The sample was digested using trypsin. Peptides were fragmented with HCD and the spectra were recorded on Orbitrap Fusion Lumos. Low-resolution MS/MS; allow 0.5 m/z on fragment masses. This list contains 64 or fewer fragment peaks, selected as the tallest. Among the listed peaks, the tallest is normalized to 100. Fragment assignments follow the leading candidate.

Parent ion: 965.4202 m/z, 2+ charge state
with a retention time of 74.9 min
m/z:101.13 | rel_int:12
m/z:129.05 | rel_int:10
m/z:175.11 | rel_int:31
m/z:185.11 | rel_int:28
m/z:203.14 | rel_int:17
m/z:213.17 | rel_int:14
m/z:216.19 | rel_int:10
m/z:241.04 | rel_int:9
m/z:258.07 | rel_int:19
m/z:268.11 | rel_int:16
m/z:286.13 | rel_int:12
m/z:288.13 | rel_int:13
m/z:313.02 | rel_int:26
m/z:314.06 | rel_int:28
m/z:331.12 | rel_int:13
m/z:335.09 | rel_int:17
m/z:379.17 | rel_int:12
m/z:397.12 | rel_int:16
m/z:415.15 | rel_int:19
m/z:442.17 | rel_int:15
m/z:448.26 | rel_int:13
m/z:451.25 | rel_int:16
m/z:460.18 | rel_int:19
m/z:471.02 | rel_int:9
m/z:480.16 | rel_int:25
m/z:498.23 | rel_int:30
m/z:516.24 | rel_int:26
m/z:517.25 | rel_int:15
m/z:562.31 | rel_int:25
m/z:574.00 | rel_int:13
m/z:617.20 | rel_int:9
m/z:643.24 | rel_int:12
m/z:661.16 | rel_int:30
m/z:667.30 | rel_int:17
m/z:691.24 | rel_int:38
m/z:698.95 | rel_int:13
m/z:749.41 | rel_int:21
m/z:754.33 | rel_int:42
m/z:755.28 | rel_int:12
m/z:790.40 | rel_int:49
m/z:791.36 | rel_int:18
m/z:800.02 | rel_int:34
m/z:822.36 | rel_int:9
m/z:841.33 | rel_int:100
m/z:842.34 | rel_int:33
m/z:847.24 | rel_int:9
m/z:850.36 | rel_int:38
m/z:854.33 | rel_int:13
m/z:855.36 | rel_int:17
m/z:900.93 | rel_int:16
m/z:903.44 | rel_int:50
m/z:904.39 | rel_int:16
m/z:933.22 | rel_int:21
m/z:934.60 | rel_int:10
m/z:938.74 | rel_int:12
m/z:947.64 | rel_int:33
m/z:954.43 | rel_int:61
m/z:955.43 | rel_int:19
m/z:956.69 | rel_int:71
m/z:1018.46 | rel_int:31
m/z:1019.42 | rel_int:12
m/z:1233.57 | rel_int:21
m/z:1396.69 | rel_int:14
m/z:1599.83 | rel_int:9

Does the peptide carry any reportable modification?
None.

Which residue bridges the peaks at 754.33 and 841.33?
The spacing of 87.00 matches serine (S), whose residue mass is 87.03.

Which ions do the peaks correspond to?
175.11 y1, 288.13 y2, 451.25 y3, 667.30 y5, 754.33 y6, 841.33 y7, 954.43 y8, 203.14 b2, 331.12 b3, 460.18 b4, 661.16 b6, 847.24 b8, 562.31 y4-H2O, 855.36 y15-H2O++, 185.11 b2-H2O, 313.02 b3-H2O, 314.06 b3-NH3, 442.17 b4-H2O, 643.24 b6-H2O, 956.69 precursor-H2O++, 755.28 y6 isotope, 842.34 y7 isotope, 955.43 y8 isotope

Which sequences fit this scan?
DSQENSDAELSSSEYIR
Probability correct: 0.99